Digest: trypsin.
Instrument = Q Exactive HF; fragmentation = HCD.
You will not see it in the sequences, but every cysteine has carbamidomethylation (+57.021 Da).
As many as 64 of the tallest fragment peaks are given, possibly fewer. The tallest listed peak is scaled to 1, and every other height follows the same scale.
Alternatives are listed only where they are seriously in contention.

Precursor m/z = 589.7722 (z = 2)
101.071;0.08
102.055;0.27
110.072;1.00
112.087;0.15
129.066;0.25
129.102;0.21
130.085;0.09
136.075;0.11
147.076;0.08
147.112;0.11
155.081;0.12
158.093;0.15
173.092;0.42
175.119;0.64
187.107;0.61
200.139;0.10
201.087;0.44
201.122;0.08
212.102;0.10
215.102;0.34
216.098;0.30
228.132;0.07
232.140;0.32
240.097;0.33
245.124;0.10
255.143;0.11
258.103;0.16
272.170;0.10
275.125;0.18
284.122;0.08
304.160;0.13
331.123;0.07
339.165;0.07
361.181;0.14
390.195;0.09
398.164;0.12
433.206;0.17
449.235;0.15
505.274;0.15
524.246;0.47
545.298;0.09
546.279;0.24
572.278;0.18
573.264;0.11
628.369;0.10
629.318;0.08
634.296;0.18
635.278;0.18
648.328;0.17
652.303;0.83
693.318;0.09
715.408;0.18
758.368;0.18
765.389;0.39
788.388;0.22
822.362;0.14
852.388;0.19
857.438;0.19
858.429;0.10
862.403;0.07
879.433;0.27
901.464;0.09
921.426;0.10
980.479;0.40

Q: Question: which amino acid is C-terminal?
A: Residue: arginine (R).

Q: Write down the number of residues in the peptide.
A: Number of residues: 9.

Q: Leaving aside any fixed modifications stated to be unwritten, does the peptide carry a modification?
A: The answer is yes: oxidation on M5.

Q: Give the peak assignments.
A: 101.071 is immonium Q, 102.055 is a1, 112.087 is immonium R-NH3, 158.093 is y1-NH3, 175.119 is y1, 240.097 is b2-H2O, 258.103 is b2, 304.160 is y2, 339.165 is b3-H2O, 433.206 is y3, 546.279 is y4, 629.318 is y5-CH4SO, 693.318 is y5, 822.362 is y6, 921.426 is y7

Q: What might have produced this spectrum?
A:
- EQVEM[+15.9949]IEER | 99%

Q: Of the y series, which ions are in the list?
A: y1, y2, y3, y4, y5, y6 and y7.

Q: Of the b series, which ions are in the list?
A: b2.

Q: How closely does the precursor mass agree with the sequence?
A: The computed m/z is 589.7715; the error is therefore +1.1 ppm.